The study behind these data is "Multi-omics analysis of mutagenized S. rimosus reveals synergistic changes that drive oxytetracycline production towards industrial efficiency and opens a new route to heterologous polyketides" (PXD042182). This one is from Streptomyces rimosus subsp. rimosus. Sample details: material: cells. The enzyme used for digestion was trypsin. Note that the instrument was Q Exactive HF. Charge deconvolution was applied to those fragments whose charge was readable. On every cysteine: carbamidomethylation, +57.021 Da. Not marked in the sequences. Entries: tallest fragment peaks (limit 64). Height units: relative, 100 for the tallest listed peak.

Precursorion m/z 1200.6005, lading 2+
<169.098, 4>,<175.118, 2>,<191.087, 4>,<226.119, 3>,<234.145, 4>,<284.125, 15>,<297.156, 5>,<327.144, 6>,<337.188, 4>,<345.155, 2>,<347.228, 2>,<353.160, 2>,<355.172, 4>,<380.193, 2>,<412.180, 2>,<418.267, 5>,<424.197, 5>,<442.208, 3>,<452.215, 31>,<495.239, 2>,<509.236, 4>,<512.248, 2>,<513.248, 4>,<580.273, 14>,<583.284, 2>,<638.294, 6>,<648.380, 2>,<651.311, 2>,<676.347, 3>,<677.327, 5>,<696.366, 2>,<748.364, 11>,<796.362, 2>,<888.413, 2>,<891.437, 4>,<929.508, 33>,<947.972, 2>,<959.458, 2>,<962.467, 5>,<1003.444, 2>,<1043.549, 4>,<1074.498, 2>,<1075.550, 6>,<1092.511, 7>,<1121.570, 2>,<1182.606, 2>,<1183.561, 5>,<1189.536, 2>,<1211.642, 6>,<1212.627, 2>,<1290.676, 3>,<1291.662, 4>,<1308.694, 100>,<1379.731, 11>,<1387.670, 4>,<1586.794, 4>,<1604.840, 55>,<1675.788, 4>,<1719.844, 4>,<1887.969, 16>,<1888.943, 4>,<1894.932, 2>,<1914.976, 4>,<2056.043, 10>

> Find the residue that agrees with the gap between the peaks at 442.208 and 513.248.
That is a gap of 71.040, so it matches alanine (A) (residue mass 71.037).

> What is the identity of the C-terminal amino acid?
Lysine (K).

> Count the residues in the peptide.
Number of residues: 25.

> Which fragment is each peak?
m/z 234.145: y2 +SK
m/z 347.228: y3 +I
m/z 418.267: y4 +A
m/z 929.508: y10
m/z 1043.549: y11 +N
m/z 1211.642: y13 +PA
m/z 1308.694: y14 +P
m/z 1379.731: y15 +A
m/z 1604.840: y17 +PQ
m/z 1887.969: y20 +PAD
m/z 2056.043: y22 +PA
m/z 1121.570: y23^2+ +W
m/z 345.155: b3 +ASW
m/z 442.208: b4 +P
m/z 513.248: b5 +A
m/z 796.362: b8 +PAD
m/z 1092.511: b11 +PQA
m/z 1290.676: y14-H2O
m/z 1291.662: y14-NH3
m/z 327.144: b3-H2O
m/z 424.197: b4-H2O
m/z 495.239: b5-H2O
m/z 1074.498: b11-H2O
m/z 169.098: int. PA
m/z 226.119: int. PQ
m/z 284.125: int. PAD
m/z 297.156: int. PQA
m/z 337.188: int. PAPA
m/z 380.193: int. PPAN
m/z 412.180: int. ADPQ
m/z 452.215: int. PAPAD
m/z 509.236: int. PADPQ
m/z 512.248: int. PGGSNV
m/z 580.273: int. PADPQA

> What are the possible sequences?
#1 ASWPAPADPQAPPANPGGSNVAISK - 0.99

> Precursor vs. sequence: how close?
The theoretical value, m/z 1200.6008, yields a relative error of -0.2 ppm.

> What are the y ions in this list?
y2, y3, y4, y10, y11, y13, y14, y15, y17, y20, y22 and y23.

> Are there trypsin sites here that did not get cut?
Missed sites: 0.

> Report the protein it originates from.
Uncharacterized protein (SRIMR7_26325, A0ABY3Z5W0), residues 78 to 102.